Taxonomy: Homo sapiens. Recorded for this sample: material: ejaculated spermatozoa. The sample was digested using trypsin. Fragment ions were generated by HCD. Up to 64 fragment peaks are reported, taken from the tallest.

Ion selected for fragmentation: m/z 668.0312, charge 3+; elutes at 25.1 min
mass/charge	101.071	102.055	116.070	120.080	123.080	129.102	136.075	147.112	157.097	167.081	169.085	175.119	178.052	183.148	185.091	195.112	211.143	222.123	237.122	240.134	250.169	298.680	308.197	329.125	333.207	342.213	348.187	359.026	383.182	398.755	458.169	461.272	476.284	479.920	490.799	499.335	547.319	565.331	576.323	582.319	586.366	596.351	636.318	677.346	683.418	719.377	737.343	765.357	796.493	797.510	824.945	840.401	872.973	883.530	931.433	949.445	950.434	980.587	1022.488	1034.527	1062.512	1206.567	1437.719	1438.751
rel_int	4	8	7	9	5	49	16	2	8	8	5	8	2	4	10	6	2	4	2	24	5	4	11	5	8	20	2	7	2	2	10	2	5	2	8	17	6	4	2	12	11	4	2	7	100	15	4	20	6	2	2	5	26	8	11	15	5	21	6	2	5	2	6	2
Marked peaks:
175.119 y1 +R
499.335 y4 +PKV
250.169 y4(2+)
586.366 y5 +S
683.418 y6 +P
342.213 y6(2+)
796.493 y7 +L
398.755 y7(2+)
883.530 y8 +S
980.587 y9 +P
490.799 y9(2+)
719.377 y13(2+)
872.973 y16(2+) +PPL
582.319 y16(3+)
565.331 b5
1022.488 b9
1206.567 b11 +PS
333.207 y6-H2O(2+)
240.134 b2-H2O
547.319 b5-H2O
102.055 a1
157.097 int PS-CO
167.081 int PS-H2O
183.148 int PL-CO
185.091 int PS
195.112 int PP
211.143 int PL
308.197 int PPL
329.125 int PAC(+57.02)
458.169 int PAC(+57.02)E
476.284 int PPLPA
636.318 int PPLPAC(+57.02)
Ranking:
- EKPPLPAC(+57.02)EPSLPSPKVR (confidence 99%)
Mods: carbamidomethylation on C8
Calculated monoisotopic mass: 2001.0717 Da
Share of listed intensity explained: 64%
Cleavages seen: 9 of 17
From protein: Cylicin-1 (CYLC1, P35663)
Species: Homo sapiens
Order not fixed by the main ion series: E1-K2, P3-L5, P6-E9, P15-V17